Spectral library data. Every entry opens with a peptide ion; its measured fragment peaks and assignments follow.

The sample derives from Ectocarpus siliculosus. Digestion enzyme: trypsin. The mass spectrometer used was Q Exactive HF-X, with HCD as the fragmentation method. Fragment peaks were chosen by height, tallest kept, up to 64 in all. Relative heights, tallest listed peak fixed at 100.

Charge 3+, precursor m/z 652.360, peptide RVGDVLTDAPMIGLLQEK
136.076(15)
143.094(8)
147.113(10) "y1"
152.057(6)
153.103(12)
155.118(14)
159.092(6)
171.113(6) "internal IG"
175.120(15)
183.149(10)
184.134(7)
187.145(8) "internal LT-CO"
200.139(7)
201.106(23) "internal PM-CO"
201.124(8)
202.108(35)
203.122(24)
212.104(8)
215.140(6) "internal LT"
217.082(15) "internal TD"
226.120(6)
229.100(22) "internal PM"
230.114(16)
231.117(20)
244.165(17)
258.145(7) "y2-H2O"
276.156(8) "y2"
284.190(14)
284.684(11)
302.290(6)
355.071(18)
359.029(13)
361.028(8)
362.211(14) "b7-H2O++"
386.205(9) "y3-H2O"
387.189(11) "y3-NH3"
404.215(9) "y3"
419.727(8) "b8-H2O++"
423.266(10)
428.226(24) "b4"
430.090(6)
464.251(7) "b9++"
485.287(11)
514.795(26) "y9++"
517.303(15) "y4"
527.293(49) "b5"
630.380(8) "y5"
635.385(10)
640.378(36) "b6"
687.405(63) "y6"
723.410(7) "b7-H2O"
768.488(9)
800.490(43) "y7"
845.526(95)
856.453(100) "b8"
927.491(64) "b9"
931.526(22) "y8"
932.544(12)
956.554(6)
973.578(7)
1028.582(48) "y9"
1030.573(7)
1074.628(20)
1155.578(17) "b11"
Reliability: 0.99

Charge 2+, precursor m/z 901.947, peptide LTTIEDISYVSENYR
129.102(22)
136.076(40) "Imm-Y"
144.048(12)
147.059(9)
147.113(10)
169.134(8)
175.120(23) "y1"
187.144(26) "a2"
197.129(22) "b2-H2O"
199.181(11)
204.069(27)
215.139(24) "b2"
215.192(14)
242.150(7)
254.158(8)
280.167(19)
298.176(50) "b3-H2O"
316.188(10) "b3"
358.164(10) "internal IED"
369.188(9)
411.258(8) "b4-H2O"
459.213(11)
463.207(14)
465.245(11)
494.311(11)
516.253(12)
569.806(11)
626.269(12)
637.309(9)
651.259(10)
655.321(11) "b6-H2O"
656.334(8)
668.299(39) "y5"
673.337(11) "b6"
681.835(12)
725.337(9)
740.406(7)
751.348(12)
767.366(32) "y6"
768.391(13)
843.416(8)
854.945(10)
872.414(11)
873.412(16)
880.809(9)
894.431(8)
910.403(16)
911.393(9)
919.412(9)
930.433(34) "y7"
931.452(15)
949.445(11)
973.456(10)
1017.464(100) "y8"
1038.478(7)
1044.510(8)
1130.551(38) "y9"
1245.577(37) "y10"
1270.679(10)
1362.647(8)
1363.655(9)
1374.622(60) "y11"
1487.701(13) "y12"
1588.724(10)
Reliability: 0.99

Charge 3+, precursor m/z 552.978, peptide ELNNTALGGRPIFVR
120.081(8) "Imm-F"
129.066(5)
129.103(10)
136.076(7)
141.066(5)
147.113(5)
157.134(5) "internal AL-CO"
175.119(31) "y1"
183.113(4)
184.072(5)
185.129(4) "internal AL"
185.165(9)
197.129(50)
199.109(8)
201.124(8)
202.108(4)
212.067(5)
215.140(71) "a2"
216.099(4) "internal NT"
225.124(17) "b2-H2O"
227.103(10)
229.094(9) "internal NN"
243.134(11) "b2"
312.131(4)
339.167(13) "b3-H2O"
408.186(5)
422.764(6) "y7++"
423.216(5)
438.713(6)
451.273(58) "y8++"
460.922(4)
499.298(4) "y9-NH3++"
507.815(60) "y9++"
519.226(6)
536.232(7)
536.314(5)
537.241(6)
543.334(72) "y10++"
556.326(10)
563.250(4)
584.862(7)
593.857(52) "y11++"
616.799(7)
631.396(18) "y5"
641.879(6) "y12-H2O++"
642.366(24) "y12-NH3++"
647.363(6)
650.325(21)
650.879(47) "y12++"
652.373(4)
660.335(6)
690.391(5)
690.877(15)
698.893(5) "y13-H2O++"
699.388(34) "y13-NH3++"
704.875(4)
707.900(100) "y13++"
713.384(13)
764.438(6) "y14++"
769.932(6)
876.425(7)
884.515(13) "y8-NH3"
892.493(5)
997.589(5) "y9-NH3"
Reliability: 0.99

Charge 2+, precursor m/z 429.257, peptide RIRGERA
60.057(4)
70.066(8)
72.082(4)
73.048(10)
74.061(2)
84.082(13)
86.097(6) "Imm-L/I"
91.058(17)
98.985(7)
101.071(2)
102.056(2) "Imm-E"
104.054(3)
110.072(12)
112.088(6) "Imm-R-NH3"
115.087(5)
120.081(2)
128.082(3)
129.103(22)
130.087(3)
131.082(8)
147.113(7)
149.046(12)
155.081(2)
157.109(5)
159.077(4)
167.056(22)
175.093(3)
175.120(20)
181.109(2)
201.124(2)
203.085(5)
208.954(5)
209.105(4)
225.044(5)
246.157(8) "y2"
278.154(5)
327.689(3)
341.019(19)
342.703(4)
342.997(2)
351.208(3) "y6++"
355.213(3)
359.029(100)
363.207(4)
363.723(34)
364.731(2)
372.729(8)
376.222(10) "b6-NH3++"
384.272(2)
384.734(62) "b6++"
390.731(2)
391.222(4)
393.739(32)
399.243(5)
399.735(16)
408.247(53)
411.739(5)
412.234(18)
418.244(2)
420.256(14) "precursor-H2O++"
420.745(97) "precursor-NH3++"
432.224(3) "y4"
555.302(3)
612.362(2) "b5"
Reliability: 0.90